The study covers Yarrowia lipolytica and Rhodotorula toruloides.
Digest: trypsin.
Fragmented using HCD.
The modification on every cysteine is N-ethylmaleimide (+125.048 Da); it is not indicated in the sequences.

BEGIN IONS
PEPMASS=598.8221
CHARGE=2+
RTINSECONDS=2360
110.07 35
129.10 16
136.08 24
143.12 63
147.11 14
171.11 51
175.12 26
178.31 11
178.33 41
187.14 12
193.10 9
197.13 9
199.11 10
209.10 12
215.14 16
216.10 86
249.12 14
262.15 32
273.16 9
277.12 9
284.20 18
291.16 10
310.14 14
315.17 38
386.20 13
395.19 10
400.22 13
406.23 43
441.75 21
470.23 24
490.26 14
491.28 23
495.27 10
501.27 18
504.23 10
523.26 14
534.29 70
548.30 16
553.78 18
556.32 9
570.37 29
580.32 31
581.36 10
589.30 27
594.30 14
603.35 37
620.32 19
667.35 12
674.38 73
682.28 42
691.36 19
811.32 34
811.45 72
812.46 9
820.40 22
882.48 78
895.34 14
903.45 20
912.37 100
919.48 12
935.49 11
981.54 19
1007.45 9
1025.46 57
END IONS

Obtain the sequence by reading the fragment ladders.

Precursor at m/z 598.8221 and 2+, hence neutral mass 1195.630 Da.

y series | from C-terminus | start H2O + H+ (19.018):
y1 175.12: +156.10 = R
y2 262.15: +87.03 = S
y4 490.26: +228.11 = a gap that may be D + L/I, or E + V, or M + P (this step gives no order)
y5 603.35: +113.09 = L/I
y6 674.38: +71.03 = A
y7 811.45: +137.07 = H
y8 882.48: +71.03 = A
y9 981.54: +99.06 = V
Gap from the last y ion to MH+: 215.10 = a gap that may be N + T, or Q + S (this step gives no order)

Start at 1.007 (a proton) and follow the b series from the N-terminus:
b2 216.10: +215.09 = a gap that may be N + T, or Q + S (this step gives no order)
b3 315.17: +99.07 = V
b4 386.20: +71.03 = A
b5 523.26: +137.06 = H
b6 594.30: +71.04 = A
b? 935.49: +341.19 = an unassigned stretch
What remains between the final b ion and the whole peptide (MH+, less water)? 243.14 = a gap that may be D + K, or R + S (this step gives no order)

So far the sequence reads [gap 215.09]VAHAL[gap 228.11]SR, with masses in place of the unread parts. Any L could be I.

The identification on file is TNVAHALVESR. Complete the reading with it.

Gap 215.09 -> TN (215.091)
Gap 228.11 -> VE (228.111)
Peptide mass: 1195.631 Da (calculated).

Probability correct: 99%
Peak identities: H immonium 110.07 | y1+ 175.12 | b2+ 216.10 | y2+ 262.15 | internal ALV 284.20 | b3+ 315.17 | b4+ 386.20 | y7++ 406.23 | y8++ 441.75 | y4+ 490.26 | y9++ 491.28 | a5+ 495.27 | b5+ 523.26 | y10++ 548.30 | b6+ 594.30 | y5+ 603.35 | y6+ 674.38 | y7+ 811.45 | y8+ 882.48 | b9+ 935.49 | y9+ 981.54